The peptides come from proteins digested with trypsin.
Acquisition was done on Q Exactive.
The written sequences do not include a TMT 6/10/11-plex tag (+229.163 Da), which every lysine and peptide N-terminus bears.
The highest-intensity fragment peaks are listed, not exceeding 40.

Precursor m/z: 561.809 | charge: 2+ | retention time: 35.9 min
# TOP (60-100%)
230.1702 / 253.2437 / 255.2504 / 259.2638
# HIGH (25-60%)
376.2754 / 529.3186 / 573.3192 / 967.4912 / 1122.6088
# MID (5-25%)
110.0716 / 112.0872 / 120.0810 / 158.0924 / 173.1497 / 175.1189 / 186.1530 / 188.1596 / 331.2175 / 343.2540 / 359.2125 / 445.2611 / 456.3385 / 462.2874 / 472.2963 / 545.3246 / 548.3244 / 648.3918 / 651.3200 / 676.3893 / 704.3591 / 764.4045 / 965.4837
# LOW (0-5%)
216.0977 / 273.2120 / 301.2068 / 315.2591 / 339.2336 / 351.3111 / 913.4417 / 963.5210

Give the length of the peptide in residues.
Length: 8 residues.

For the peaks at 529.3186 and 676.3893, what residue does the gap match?
The gap equals 147.0707 and corresponds to phenylalanine (F), which has a residue mass of 147.0684.

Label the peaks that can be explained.
230.17 (whole tag) | 1122.61 (precursor) | 529.32 (b3) | 764.40 (y7) | 175.12 (y1) | 359.21 (b1) | 331.22 (a1) | 120.08 (immonium F) | 158.09 (y1-NH3) | 648.39 (a4) | 676.39 (b4) | 472.30 (b2) | 651.32 (y6) | 112.09 (immonium R-NH3)

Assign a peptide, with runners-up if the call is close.
ELGFSQGR
Est. probability: 0.99

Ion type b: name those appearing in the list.
b1, b2, b3 and b4.